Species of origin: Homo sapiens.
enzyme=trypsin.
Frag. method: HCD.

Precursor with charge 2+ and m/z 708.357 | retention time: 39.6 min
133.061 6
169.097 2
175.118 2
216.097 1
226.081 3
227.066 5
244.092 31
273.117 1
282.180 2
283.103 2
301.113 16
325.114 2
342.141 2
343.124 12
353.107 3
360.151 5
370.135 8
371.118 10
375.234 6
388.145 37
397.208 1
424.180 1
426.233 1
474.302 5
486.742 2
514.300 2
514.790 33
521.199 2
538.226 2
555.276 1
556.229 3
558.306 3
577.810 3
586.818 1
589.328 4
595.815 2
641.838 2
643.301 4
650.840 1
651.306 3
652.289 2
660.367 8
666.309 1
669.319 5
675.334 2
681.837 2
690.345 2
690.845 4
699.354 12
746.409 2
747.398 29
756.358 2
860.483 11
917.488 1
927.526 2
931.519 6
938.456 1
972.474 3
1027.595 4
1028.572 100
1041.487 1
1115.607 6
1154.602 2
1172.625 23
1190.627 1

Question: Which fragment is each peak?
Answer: 175.118 (y1); 375.234 (y3); 474.302 (y4); 589.328 (y5); 660.367 (y6); 747.398 (y7); 860.483 (y8); 931.519 (y9); 1028.572 (y10); 514.790 (y10 2+); 1115.607 (y11); 558.306 (y11 2+); 1172.625 (y12); 586.818 (y12 2+); 650.840 (y13 2+); 244.092 (b2); 301.113 (b3); 388.145 (b4); 669.319 (b7); 756.358 (b8); 1041.487 (b11); 577.810 (y12-H2O 2+); 641.838 (y13-H2O 2+); 226.081 (b2-H2O); 227.066 (b2-NH3); 283.103 (b3-H2O); 370.135 (b4-H2O); 371.118 (b4-NH3); 538.226 (b6-H2O); 651.306 (b7-H2O); 652.289 (b7-NH3); 216.097 (a2); 273.117 (a3); 360.151 (a4); 699.354 (prec-H2O 2+); 169.097 (int(PA)); 282.180 (int(PAL)); 555.276 (int(PALSAN(deam)))

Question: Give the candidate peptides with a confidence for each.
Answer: DQGSPALSAN(deam)VSLR - secure

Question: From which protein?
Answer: Protocadherin gamma-B1 (PCDHGB1, Q9Y5G3), residues 532 to 545; number of other genes with the same peptide: 4.